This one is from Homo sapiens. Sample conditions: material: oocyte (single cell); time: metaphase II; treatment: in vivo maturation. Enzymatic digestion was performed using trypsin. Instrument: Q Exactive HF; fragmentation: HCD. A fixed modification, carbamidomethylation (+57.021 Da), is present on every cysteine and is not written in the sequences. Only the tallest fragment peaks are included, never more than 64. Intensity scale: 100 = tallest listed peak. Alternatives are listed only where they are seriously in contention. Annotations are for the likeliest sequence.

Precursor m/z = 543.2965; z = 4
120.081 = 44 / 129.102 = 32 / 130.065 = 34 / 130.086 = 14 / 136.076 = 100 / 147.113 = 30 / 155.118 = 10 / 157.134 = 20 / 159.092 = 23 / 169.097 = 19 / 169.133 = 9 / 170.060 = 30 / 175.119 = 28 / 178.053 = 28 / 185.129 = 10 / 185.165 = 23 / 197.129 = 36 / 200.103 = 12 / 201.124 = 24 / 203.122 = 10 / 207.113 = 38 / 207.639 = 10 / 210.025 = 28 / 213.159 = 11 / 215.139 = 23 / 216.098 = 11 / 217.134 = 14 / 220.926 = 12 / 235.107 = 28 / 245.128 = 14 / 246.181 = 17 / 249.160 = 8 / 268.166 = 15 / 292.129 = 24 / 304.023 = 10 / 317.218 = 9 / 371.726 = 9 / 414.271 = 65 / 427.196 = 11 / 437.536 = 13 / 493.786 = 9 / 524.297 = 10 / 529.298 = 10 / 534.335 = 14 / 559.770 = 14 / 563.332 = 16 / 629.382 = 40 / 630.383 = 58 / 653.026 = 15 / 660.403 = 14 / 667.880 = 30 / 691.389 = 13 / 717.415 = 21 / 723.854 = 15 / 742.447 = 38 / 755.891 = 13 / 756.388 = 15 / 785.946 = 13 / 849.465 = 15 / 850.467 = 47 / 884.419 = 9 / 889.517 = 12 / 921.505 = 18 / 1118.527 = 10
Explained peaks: 147.113 = y1 +K | 246.181 = y2 +V | 317.218 = y3 +A | 414.271 = y4 +P | 207.639 = y4++ | 529.298 = y5 +D | 129.102 = y1-H2O | 130.086 = y1-NH3 | 755.891 = b14-H2O++ | 756.388 = b14-NH3++ | 215.139 = a2
Match: ELAQQIGSHHISLNIDPAVK (0.90)
Formula: C95H156N28O30; Monoisotopic mass: 2169.1542 Da; Mass error: +1.2 ppm; Share of listed intensity explained: 17%; Bond coverage: 5 of 19; Protein match: Glutamine-dependent NAD(+) synthetase (NADSYN1, Q6IA69); Species: Homo sapiens; Stretches of unproven order: E1-I15